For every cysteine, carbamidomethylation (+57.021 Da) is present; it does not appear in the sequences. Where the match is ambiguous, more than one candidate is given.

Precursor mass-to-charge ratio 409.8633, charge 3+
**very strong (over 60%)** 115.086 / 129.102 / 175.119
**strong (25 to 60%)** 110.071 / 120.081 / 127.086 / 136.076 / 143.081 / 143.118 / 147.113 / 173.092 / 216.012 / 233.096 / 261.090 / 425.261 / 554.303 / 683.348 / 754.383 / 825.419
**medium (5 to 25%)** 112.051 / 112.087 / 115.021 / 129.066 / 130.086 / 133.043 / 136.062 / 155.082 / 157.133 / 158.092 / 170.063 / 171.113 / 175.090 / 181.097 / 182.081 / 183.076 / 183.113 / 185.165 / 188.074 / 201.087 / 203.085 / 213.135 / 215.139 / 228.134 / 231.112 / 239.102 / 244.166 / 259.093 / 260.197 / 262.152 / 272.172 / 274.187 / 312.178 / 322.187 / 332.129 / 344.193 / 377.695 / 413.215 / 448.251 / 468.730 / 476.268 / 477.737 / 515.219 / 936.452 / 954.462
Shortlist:
#1 AAMEAAEELHR 99%
Modifications: none
Chemical formula: C50H82N16O18S
Backbone bonds with an ion: 9 of 10
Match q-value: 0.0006
Residues whose order the peaks leave open: none
Marked peaks: immonium H (110.07); immonium R-NH3 (112.09); a2+ (115.09); b2+ (143.08); y1-NH3+ (158.09); y1+ (175.12); y3++ (213.14); y2+ (312.18); internal AME (332.13); y6++ (377.70); y7++ (413.22); y3+ (425.26); y8-H2O++ (468.73); y8++ (477.74); y4+ (554.30); y5+ (683.35); y6+ (754.38); y7+ (825.42); y8-H2O+ (936.45); y8+ (954.46)

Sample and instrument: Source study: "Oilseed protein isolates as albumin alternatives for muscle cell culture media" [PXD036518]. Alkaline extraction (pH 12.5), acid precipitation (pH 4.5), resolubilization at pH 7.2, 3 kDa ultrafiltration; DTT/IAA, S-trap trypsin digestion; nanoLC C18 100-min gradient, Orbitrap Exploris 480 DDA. Sample details: organism: Brassica napus; material: rapeseed protein isolate; extract: alkaline extraction, acid precipitation, soluble at pH 7.2, ultrafiltration 3 kDa. Protease for the digest: trypsin. Tandem mass spectra were obtained on Orbitrap Exploris 480 by means of HCD fragmentation.